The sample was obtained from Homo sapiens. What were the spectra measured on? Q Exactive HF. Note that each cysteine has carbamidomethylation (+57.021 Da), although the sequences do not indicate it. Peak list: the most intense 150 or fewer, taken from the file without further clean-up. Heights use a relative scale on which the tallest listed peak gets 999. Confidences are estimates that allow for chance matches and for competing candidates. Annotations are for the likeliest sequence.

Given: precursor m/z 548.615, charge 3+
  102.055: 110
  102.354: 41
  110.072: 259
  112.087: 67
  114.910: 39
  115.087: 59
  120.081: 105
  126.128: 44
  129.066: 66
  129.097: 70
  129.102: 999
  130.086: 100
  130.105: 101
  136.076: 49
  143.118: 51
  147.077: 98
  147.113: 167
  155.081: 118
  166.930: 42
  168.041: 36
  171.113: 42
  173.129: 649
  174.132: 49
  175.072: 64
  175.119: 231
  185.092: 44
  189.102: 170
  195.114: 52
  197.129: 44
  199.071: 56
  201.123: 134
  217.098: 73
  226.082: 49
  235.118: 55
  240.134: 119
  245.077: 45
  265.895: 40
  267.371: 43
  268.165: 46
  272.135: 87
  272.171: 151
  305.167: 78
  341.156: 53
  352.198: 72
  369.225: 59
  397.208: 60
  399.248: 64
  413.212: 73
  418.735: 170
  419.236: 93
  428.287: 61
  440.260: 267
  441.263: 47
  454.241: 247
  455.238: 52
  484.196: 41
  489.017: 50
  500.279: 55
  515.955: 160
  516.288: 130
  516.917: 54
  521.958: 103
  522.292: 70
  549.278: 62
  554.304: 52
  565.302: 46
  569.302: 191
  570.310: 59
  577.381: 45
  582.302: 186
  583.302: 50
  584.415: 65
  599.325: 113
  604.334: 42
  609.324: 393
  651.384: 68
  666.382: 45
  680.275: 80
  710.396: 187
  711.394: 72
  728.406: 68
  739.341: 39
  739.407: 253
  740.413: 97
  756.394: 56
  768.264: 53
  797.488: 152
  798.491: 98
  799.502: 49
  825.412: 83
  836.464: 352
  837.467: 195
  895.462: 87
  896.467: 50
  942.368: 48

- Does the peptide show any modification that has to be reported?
  Yes; phosphorylation on S3.

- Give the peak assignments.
  102.055 → E immonium
112.087 → R-NH3 immonium
175.119 → y1
268.165 → internal-PGL
272.135 → b2
272.171 → y2
341.156 → b3-H3PO4
352.198 → y3-NH3
369.225 → y3
397.208 → internal-PGLE
418.735 → y8 2+
419.236 → y8 2+ 13C
440.260 → y4
441.263 → y4 13C
454.241 → b4-H3PO4
455.238 → b4-H3PO4 13C
515.955 → precursor-H3PO4 3+
516.288 → precursor-H3PO4 3+ 13C
565.302 → internal-PGLEAP
569.302 → y5
570.310 → y5 13C
582.302 → b5-H3PO4
583.302 → b5-H3PO4 13C
680.275 → b5
710.396 → b6-H3PO4
711.394 → b6-H3PO4 13C
739.407 → y7
740.413 → y7 13C
836.464 → y8
837.467 → y8 13C

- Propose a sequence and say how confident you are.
  RDS(ph)LQKPGLEAPPR
P(correct): 0.99
Lower-ranked matches: none found

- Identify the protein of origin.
  Serine/threonine-protein kinase LATS2 (LATS2, Q9NRM7), residues 378 to 391.

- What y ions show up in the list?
  y1, y2, y3, y4, y5, y7 and y8.

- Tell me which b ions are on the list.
  b2 and b5.

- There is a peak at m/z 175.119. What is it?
  The peak at m/z 175.119 comes from y1, that is, the last residue (R), charge 1+.